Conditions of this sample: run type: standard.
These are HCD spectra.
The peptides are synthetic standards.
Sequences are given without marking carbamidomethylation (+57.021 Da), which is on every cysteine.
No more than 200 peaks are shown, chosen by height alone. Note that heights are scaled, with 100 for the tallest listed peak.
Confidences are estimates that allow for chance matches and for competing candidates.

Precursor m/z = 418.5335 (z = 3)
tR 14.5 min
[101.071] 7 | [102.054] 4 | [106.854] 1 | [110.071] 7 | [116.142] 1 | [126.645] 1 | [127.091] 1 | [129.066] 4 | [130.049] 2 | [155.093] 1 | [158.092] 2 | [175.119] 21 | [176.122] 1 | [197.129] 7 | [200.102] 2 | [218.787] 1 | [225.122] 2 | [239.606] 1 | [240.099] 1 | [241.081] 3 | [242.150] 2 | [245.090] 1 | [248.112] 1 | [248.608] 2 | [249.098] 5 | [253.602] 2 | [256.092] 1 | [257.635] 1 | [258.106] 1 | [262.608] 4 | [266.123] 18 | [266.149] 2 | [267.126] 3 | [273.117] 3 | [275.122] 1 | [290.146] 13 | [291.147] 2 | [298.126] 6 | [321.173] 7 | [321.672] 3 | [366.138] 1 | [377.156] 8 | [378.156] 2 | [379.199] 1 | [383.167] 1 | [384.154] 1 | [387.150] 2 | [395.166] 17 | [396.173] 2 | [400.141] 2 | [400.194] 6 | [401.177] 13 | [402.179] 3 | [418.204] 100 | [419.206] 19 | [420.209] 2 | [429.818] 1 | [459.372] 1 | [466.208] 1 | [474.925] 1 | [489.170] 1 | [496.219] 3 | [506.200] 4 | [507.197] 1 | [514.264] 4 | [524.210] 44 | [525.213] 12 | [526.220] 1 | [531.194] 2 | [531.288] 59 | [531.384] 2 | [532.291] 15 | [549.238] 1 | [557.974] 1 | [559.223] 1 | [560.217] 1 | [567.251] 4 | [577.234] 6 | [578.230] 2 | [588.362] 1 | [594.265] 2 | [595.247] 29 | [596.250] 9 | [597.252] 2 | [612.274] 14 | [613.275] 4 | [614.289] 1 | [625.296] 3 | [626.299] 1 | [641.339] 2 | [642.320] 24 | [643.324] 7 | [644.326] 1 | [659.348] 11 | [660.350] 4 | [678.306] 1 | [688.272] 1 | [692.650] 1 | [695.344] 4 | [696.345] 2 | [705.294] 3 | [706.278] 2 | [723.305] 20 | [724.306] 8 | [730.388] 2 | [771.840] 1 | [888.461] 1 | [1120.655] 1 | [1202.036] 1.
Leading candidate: HQEEAQLQDR
Confidence: very high
Elemental formula: C50H80N18O20
Calculated monoisotopic mass: 1252.5796 Da
Precursor mass error: -0.8 ppm
Matched intensity: 68%
Cleavages seen: 7 of 9
Measured neutral mass: 1252.579 Da
Order taken from the database: H1-Q2, L7-Q8
Fragment annotation: 175.12 y(1), 290.15 y(2), 531.29 y(4), 266.15 y(4)²⁺, 659.35 y(5), 730.39 y(6), 266.12 b(2), 395.17 b(3), 524.21 b(4), 262.61 b(4)²⁺, 595.25 b(5), 298.13 b(5)²⁺, 723.31 b(6), 158.09 y(1)-NH3, 273.12 y(2)-NH3, 400.19 y(3)-H2O, 401.18 y(3)-NH3, 514.26 y(4)-NH3, 257.64 y(4)-NH3²⁺, 641.34 y(5)-H2O, 642.32 y(5)-NH3, 321.17 y(5)-H2O²⁺, 248.11 b(2)-H2O, 249.10 b(2)-NH3, 377.16 b(3)-H2O, 506.20 b(4)-H2O, 253.60 b(4)-H2O²⁺, 577.23 b(5)-H2O, 705.29 b(6)-H2O, 706.28 b(6)-NH3, 496.22 a(4), 567.25 a(5), 200.10 int. AQ, 240.10 int. QE-H2O, 242.15 int. QL, 258.11 int. QE, 387.15 int. QEE, 101.07 immonium Q, 102.05 immonium E, 110.07 immonium H, 176.12 y(1)+i, 267.13 b(2)+i, 291.15 y(2)+i, 321.67 y(5)-H2O²⁺+i, 378.16 b(3)-H2O+i, 396.17 b(3)+i, 402.18 y(3)-NH3+i, 525.21 b(4)+i, 526.22 b(4)+2i, 532.29 y(4)+i, 596.25 b(5)+i, 597.25 b(5)+2i, 643.32 y(5)-NH3+i, 644.33 y(5)-NH3+2i, 660.35 y(5)+i, 724.31 b(6)+i